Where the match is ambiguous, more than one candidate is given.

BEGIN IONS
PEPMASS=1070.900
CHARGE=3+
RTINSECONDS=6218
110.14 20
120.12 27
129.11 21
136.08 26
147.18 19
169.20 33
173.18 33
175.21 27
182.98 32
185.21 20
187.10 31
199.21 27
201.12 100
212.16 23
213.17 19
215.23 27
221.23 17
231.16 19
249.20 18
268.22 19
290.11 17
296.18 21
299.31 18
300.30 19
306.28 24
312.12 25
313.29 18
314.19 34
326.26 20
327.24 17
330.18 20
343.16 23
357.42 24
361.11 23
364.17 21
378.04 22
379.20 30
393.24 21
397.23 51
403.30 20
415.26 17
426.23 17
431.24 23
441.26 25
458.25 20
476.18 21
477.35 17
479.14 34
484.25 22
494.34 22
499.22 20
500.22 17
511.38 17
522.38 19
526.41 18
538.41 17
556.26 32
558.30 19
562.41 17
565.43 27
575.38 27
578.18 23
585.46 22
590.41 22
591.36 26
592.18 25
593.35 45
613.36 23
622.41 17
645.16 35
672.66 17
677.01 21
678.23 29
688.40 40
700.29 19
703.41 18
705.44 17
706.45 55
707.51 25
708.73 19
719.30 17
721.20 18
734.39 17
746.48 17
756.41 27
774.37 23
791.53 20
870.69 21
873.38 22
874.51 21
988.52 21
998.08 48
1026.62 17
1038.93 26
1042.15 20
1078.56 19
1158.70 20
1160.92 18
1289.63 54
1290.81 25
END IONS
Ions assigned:
* 147.18 = y1
* 361.11 = y3
* 591.36 = y5
* 678.23 = y6
* 791.53 = y7
* 1078.56 = y10
* 1289.63 = y12
* 998.08 = y19++
* 1160.92 = y22++
* 201.12 = b2
* 314.19 = b3
* 415.26 = b4
* 562.41 = b5
* 129.11 = y1-H2O
* 231.16 = y2-NH3
* 182.98 = b2-H2O
* 397.23 = b4-H2O
* 873.38 = b8-H2O
* 173.18 = a2
* 296.18 = b3-H2O or y5++
* 110.14 = imm. H
* 120.12 = imm. F
* 1290.81 = y12 isotope
Best candidate: EALTFDDVLLVPAHSTVLPNTADLSTQ(deam)LTK
Estimated confidence: 85%
Modifications: deamidation on Q27
Elemental formula: C143H232N34O49
Theoretical neutral mass: 3209.6707 Da

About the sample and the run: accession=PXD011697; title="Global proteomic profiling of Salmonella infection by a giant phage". The specimen is from Salmonella phage SPN3US. Sample details: material: cells; medium: M9CA medium with glucose. The protease used was trypsin. The experiment used Orbitrap Fusion Lumos as its mass spectrometer. The fragment scans are low resolution (about ±0.5 m/z).